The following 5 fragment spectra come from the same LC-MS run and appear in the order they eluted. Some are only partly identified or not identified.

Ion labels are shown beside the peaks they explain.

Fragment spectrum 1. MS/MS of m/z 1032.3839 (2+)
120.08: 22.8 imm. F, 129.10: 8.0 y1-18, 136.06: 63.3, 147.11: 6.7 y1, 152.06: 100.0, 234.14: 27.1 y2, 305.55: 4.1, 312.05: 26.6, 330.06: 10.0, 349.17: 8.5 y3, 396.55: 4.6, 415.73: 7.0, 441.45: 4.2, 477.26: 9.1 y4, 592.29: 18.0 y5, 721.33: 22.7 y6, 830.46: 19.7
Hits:
#1 [-17.0265]-QSFDDNDS[+79.9663]EELEDKDSK (favoured, 65%)
#2 [-17.0265]-QS[+79.9663]FDDNDSEELEDKDSK (outside chance, 25%)
Too few site-determining ions to place the modification firmly.

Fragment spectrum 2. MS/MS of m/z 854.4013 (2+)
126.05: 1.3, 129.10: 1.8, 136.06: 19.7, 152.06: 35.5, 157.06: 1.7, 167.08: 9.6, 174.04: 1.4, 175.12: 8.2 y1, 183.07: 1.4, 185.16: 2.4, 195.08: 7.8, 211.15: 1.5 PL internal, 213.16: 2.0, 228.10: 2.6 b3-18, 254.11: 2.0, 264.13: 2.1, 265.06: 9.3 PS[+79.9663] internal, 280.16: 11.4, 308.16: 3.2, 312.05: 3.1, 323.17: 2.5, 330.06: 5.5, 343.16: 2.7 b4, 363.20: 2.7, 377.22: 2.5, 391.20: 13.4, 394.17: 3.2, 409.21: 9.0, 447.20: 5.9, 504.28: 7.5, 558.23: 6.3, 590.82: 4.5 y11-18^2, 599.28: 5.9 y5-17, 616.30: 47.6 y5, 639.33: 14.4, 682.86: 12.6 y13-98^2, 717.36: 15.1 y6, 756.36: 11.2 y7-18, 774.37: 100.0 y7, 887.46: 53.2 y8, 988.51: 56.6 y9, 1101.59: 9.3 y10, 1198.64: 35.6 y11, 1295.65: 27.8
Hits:
#1 ASSPS[+79.9663]PLTIGTPESQR (secure, 98%)
Elemental formula: C68H115N20O29P
Error: +0.2 ppm
Matched intensity: 64%
Bond coverage: 9 of 15
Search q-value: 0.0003
Stretches of unproven order: A1-P4, P12-Q15

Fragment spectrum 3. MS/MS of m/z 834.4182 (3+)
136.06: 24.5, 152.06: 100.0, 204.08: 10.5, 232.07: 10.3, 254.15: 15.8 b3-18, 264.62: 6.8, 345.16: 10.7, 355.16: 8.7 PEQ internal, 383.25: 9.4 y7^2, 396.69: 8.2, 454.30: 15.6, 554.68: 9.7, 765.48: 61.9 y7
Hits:
#1 ASLVALPEQTASEEET[+79.9663]PPPLLTK (outside chance, 20%)
#2 AS[+79.9663]LVALPEQTASEEETPPPLLTK (outside chance, 20%)
#3 ASLVALPEQTAS[+79.9663]EEETPPPLLTK (outside chance, 15%)
#4 ASLVALPEQT[+79.9663]ASEEETPPPLLTK (outside chance, 5%)
Too few site-determining ions to place the modification firmly.

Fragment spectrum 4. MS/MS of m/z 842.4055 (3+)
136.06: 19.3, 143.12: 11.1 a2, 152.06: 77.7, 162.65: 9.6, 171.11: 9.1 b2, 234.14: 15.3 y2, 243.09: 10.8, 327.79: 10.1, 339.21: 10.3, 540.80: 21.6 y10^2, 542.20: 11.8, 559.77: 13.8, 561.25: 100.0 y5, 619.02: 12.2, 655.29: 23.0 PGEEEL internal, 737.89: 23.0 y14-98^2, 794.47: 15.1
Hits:
#1 GLQPGEEELPDIS[+79.9663]PPIVIPDDSK (uncertain, 60%)

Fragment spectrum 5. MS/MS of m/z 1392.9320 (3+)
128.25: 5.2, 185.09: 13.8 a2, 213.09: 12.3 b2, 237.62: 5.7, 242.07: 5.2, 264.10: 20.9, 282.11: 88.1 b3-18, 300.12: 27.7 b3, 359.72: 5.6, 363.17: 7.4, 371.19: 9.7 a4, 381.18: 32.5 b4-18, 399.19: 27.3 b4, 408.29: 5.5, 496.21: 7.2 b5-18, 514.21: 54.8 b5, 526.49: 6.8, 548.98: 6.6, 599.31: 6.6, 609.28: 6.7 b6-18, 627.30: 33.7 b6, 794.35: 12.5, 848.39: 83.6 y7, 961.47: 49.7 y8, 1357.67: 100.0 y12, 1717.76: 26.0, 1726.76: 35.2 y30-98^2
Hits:
#1 DPSVDITQDLVDESEEERFDDMSS[+79.9663]PGLELPSC[+57.0215]ELSR (uncertain, 40%)
#2 DPSVDITQDLVDES[+79.9663]EEERFDDMSSPGLELPSC[+57.0215]ELSR (outside chance, 10%)
#3 DPSVDITQDLVDESEEERFDDMS[+79.9663]SPGLELPSC[+57.0215]ELSR (outside chance, 10%)
Too few site-determining ions to place the modification firmly.

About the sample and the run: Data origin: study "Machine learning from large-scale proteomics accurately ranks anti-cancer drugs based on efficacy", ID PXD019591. The analysed material came from Homo sapiens. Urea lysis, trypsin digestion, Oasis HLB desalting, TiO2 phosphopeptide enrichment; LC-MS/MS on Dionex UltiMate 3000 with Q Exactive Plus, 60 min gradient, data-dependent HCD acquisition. Sample conditions: material: cancer cell line. The peptides come from proteins digested with trypsin. Spectrometer: Q Exactive Plus.